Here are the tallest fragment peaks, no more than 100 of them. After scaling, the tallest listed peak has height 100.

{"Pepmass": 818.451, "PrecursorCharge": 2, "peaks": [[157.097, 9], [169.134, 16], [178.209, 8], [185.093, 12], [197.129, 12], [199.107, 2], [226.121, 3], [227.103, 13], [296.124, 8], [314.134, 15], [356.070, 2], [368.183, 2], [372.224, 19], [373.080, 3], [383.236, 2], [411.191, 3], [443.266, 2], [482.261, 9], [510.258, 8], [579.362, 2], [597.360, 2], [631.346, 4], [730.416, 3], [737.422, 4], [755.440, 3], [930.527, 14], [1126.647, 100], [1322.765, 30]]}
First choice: SPEPVPVISVTSAPQK (prob. 0.99)
Mods: none
Formula: C73H122N18O24
Monoisotopic mass: 1634.8879 Da
Explained intensity: 92%
Bond coverage: 9 of 15
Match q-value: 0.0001
From protein: Transcription factor AP-4 (LOC113497378, A0A7E5VWL8)
Residues: 154-169
Precursor neutral mass: 1634.887 Da
What each peak is: 372.224: y3; 443.266: y4; 631.346: y6; 730.416: y7; 930.527: y9; 1126.647: y11; 1322.765: y13; 185.093: b2; 314.134: b3; 411.191: b4; 510.258: b5; 296.124: b3-H2O; 157.097: a2; 482.261: a5; 169.134: int. PV-CO; 197.129: int. PV; 199.107: int. PE-CO; 226.121: int. PQ; 227.103: int. PE; 597.360: int. PVISVT

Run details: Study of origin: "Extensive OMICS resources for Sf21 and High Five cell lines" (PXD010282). Organisms in this study: Spodoptera frugiperda and Trichoplusia ni. The protease used was trypsin. These are deconvoluted peaks, so an ion of higher charge, the precursor included, can appear at its 1+ m/z.